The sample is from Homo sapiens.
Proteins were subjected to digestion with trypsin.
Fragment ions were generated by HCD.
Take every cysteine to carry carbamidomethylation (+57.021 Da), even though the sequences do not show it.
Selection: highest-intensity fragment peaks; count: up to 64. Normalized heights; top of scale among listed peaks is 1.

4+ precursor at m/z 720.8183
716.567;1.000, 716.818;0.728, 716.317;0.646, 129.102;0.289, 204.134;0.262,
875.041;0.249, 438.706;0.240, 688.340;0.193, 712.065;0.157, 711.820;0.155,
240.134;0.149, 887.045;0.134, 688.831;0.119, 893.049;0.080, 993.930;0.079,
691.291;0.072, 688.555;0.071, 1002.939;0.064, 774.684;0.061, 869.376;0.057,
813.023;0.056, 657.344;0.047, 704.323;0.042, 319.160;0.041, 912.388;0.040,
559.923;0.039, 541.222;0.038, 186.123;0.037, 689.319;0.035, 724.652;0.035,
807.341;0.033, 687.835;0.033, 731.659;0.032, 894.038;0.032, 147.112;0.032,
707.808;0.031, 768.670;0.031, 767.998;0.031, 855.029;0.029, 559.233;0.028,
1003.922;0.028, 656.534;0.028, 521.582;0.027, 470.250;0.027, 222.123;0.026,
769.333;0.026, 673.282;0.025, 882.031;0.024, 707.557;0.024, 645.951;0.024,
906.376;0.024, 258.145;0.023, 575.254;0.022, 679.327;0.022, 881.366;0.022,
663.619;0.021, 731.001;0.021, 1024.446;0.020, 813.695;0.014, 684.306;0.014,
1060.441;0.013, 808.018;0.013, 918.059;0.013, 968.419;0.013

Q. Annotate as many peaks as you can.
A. parent-17^4+ at 716.57, parent-17^4+ isotope at 716.82, parent-18^4+ at 716.32, y1-18 at 129.10, y2 at 204.13, y23^3+ at 875.04, y8^2+ at 438.71, b2-18 at 240.13, b23^3+ at 893.05, b17-18^2+ at 993.93, y6 at 691.29, y24^4+ at 688.56, b17^2+ at 1002.94, y20^3+ at 774.68, y21^3+ at 813.02, y3 at 319.16, y15^3+ at 559.92, b5-18 at 541.22, y2-18 at 186.12, y19^3+ at 731.66, y1 at 147.11, b5 at 559.23, y23^4+ at 656.53, y14^3+ at 521.58, y6-18 at 673.28, y17^3+ at 645.95, b2 at 258.15, y11^2+ at 575.25, y18-17^2+ at 1024.45, y17^2+ at 968.42

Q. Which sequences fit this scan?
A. EKGEDEKEEEDRKETGDGKENEDGK
How sure: confident
Other contenders: none in contention